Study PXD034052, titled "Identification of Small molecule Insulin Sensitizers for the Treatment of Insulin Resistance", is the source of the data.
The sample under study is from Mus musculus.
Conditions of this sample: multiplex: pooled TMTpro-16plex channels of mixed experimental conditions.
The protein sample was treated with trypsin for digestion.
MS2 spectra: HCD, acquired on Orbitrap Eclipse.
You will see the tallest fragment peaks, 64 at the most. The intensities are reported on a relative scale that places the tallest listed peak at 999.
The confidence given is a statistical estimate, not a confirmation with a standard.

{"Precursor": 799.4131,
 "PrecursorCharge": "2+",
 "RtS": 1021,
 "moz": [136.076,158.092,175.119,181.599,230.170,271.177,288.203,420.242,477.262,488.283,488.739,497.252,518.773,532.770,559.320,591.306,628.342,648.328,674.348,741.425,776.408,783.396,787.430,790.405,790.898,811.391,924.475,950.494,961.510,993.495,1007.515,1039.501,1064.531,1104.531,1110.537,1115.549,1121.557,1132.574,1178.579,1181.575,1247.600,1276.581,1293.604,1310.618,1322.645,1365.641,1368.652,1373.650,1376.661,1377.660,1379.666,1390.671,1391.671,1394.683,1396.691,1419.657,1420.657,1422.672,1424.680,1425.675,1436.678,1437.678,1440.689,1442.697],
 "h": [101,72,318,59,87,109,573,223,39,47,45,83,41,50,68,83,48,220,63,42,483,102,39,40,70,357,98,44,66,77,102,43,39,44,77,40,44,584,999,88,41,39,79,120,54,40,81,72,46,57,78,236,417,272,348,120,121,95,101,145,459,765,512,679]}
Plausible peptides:
1. [+304.2071]-DGNGYIS[+27.9949]AAELR	90%
PTMs: a TMTpro tag on the N-terminus and formylation on S7 | Molecular formula: C62[13C]7H109N17[15N]2O24 | Error: +3.0 ppm | Explained intensity: 39% | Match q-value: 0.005 | Residues whose order the peaks leave open: none
Fragment ions: y1 175.119; y2 288.203; y4 488.283; y5 559.320; y6 674.348; y7 787.430; y8 950.494; y9 1007.515; y10 1121.557; y11 1178.579; b1 420.242; b2 477.262; b3 591.306; b4 648.328; b5 811.391; b6 924.475; b7 1039.501; b8 1110.537; b9 1181.575; b10 1310.618; y1-NH3 158.092; y2-NH3 271.177; y10-NH3 1104.531; a5 783.396; precursor-H2O++ 790.405; precursor-NH3++ 790.898; Y immonium 136.076